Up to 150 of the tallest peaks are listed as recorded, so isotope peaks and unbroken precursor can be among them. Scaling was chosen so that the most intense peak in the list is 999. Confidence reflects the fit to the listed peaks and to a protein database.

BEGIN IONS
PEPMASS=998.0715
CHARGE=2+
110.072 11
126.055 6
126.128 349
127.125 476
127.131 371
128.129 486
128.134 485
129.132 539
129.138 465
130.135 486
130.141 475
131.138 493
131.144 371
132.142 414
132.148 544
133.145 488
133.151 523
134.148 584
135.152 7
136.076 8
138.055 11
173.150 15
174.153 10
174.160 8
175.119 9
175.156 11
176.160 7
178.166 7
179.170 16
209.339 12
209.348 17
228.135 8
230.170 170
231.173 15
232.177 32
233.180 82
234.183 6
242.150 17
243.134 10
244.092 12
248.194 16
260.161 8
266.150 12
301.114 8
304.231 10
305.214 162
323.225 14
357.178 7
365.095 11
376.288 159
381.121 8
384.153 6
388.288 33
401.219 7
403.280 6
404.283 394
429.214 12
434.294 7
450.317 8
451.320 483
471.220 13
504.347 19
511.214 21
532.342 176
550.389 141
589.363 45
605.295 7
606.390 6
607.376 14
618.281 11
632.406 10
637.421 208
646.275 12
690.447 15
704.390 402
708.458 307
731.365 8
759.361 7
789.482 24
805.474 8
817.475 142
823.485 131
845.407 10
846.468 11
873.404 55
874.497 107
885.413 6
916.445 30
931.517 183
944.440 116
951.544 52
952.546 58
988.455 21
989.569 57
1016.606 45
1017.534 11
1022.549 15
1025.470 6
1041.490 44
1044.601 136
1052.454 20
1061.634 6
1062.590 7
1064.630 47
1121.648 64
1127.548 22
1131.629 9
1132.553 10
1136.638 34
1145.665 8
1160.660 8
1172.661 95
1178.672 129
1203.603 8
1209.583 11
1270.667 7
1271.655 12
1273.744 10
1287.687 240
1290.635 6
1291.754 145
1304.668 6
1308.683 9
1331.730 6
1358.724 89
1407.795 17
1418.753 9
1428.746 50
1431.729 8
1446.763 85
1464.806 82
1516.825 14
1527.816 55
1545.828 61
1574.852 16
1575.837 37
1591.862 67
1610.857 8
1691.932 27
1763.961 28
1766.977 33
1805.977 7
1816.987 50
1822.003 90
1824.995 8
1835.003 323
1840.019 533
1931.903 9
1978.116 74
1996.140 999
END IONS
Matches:
1. [TMTpro]-VQGDLGGLQDASVK[TMTpro] | firm, 99%
Modifications: a TMTpro tag on the N-terminus and a TMTpro tag on K14 | Chemical formula: C74[13C]14H149N19[15N]4O28 | Matched intensity: 75% | Backbone bonds with an ion: 13 of 13 | From protein: Neuroblast differentiation-associated protein AHNAK-like (LOC103049786, A0A9F3QUL8) | Organism: Python bivittatus | Observed mass: 1994.128 Da
Peak assignments: reporter (126.128) | reporter (127.125) | reporter (127.131) | reporter (128.129) | reporter (128.134) | reporter (129.132) | reporter (129.138) | reporter (130.135) | reporter (130.141) | reporter (131.138) | reporter (131.144) | reporter (132.142) | reporter (132.148) | reporter (133.145) | reporter (133.151) | reporter (134.148) | reporter (135.152) | int. LGG (228.135) | int. LQ (242.150) | int. QD (244.092) | int. QGD (301.114) | tag ion (305.214) | int. LQD (357.178) | a1 (376.288) | b1 (404.283) | y1-NH3 (434.294) | y1 (451.320) | a2 (504.347) | b2 (532.342) | y2 (550.389) | b3 (589.363) | y3 (637.421) | y4-H2O (690.447) | b4 (704.390) | y4 (708.458) | a5 (789.482) | y5-H2O (805.474) | b5 (817.475) | y5 (823.485) | b6 (874.497) | b7 (931.517) | y6 (951.544) | y6 iso1 (952.546) | a8 (1016.606) | b8 (1044.601) | y7 (1064.630) | y8 (1121.648) | y9-H2O (1160.660) | b9 (1172.661) | y9 (1178.672) | b10-NH3 (1270.667) | y10-H2O (1273.744) | b10 (1287.687) | y10 (1291.754) | b11 (1358.724) | y13 (1591.862)

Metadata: The biological material was derived from Python bivittatus. Recorded for this sample: material: heart ventricle tissue; mixed: pooled feeding timepoints (TMT multiplex). Enzyme: trypsin. MS/MS acquired on Q Exactive HF-X. The software merged each recognised isotope cluster into one peak at charge 1.